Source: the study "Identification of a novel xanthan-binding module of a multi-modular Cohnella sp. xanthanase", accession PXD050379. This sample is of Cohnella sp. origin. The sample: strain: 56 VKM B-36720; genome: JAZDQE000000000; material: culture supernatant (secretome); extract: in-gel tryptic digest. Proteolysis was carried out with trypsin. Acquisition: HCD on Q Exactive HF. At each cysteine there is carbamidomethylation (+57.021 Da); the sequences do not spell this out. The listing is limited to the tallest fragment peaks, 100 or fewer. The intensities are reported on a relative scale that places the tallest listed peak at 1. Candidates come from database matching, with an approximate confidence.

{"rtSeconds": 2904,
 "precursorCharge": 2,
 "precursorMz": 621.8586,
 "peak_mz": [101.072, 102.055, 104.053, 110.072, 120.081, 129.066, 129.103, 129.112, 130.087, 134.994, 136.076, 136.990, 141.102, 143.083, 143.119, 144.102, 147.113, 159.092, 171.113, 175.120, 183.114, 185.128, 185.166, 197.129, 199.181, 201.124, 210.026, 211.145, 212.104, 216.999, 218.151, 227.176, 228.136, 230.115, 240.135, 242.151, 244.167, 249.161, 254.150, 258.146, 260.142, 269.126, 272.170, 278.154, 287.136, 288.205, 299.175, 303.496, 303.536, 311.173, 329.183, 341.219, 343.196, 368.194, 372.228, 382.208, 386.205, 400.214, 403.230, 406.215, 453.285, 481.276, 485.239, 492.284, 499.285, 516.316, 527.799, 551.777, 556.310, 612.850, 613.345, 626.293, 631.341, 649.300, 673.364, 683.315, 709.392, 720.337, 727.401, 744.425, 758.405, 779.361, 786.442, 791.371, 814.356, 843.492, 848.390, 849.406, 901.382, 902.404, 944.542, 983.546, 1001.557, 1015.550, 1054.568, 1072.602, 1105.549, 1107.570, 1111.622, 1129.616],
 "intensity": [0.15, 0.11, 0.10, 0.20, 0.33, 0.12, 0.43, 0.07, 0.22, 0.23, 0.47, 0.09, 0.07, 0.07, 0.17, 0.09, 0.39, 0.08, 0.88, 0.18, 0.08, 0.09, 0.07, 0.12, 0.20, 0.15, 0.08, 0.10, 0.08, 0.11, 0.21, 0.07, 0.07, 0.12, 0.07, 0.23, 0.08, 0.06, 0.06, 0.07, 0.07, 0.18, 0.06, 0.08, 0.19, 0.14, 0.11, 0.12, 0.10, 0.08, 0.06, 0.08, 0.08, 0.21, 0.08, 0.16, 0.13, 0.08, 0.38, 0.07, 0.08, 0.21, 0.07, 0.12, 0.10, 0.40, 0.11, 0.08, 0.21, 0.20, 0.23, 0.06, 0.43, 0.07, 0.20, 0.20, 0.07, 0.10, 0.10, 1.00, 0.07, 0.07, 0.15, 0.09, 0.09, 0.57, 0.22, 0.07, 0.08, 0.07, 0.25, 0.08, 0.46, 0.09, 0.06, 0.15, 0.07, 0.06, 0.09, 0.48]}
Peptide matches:
* IGAGTVLDLGQAK (fairly high)
* IGAGTVLDIGQAK (very low)
Mods: none; Elemental formula: C54H95N15O18; Calculated mass: 1241.6980 Da; Precursor mass error: +3.8 ppm; Bonds covered: 11 of 12; Measured neutral mass: 1241.703 Da; Residues whose order the peaks leave open: G10-Q11
Interpreted peaks (top candidate):
imm Q: 101.072
internal GA: 129.066
y1-H2O: 129.103
y1-NH3: 130.087
a2: 143.119
y1: 147.113
b2: 171.113
y2-NH3: 201.124
internal AGT-H2O: 212.104
y2: 218.151
internal AGT: 230.115
internal GTV-H2O: 240.135
b3: 242.151
internal GTV: 258.146
internal GAGT: 287.136
b4: 299.175
y3-NH3: 329.183
b5-H2O: 382.208
y4-NH3: 386.205
b5: 400.214
y4: 403.230
b6-H2O: 481.276
y10-H2O++: 492.284
b6: 499.285
y5: 516.316
y11-H2O++: 527.799
y12-H2O++: 556.310
p-H2O++: 612.850
p-NH3++: 613.345
y6: 631.341
b8-H2O: 709.392
b8: 727.401
y7: 744.425
y8: 843.492
y9: 944.542
y10-H2O: 983.546
y10: 1001.557
y11: 1072.602
y12-H2O: 1111.622
y12: 1129.616